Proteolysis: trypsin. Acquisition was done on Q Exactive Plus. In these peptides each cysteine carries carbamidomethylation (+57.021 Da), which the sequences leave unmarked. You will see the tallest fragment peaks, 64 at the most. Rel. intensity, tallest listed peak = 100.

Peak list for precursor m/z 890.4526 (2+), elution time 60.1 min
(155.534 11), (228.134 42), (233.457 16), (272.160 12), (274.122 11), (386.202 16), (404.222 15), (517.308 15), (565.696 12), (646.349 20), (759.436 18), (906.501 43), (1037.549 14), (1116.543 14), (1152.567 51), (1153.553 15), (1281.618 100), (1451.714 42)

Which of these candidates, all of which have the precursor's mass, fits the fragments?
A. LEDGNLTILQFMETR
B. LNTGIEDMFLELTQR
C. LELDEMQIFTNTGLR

B: LNTGIEDMFLELTQR. Ion matches (b and y): 1 for A, 11 for B and 0 for C.

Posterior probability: 99%
Explained peaks:
1281.62  y10+
1152.57  y9+
906.50  y7+
1451.71  y12+
228.13  b2+
646.35  y5+
759.44  y6+
386.20  b4+
404.22  y3+
517.31  y4+
1037.55  y8+
1116.54  b10-H2O+
272.16  int(TGI)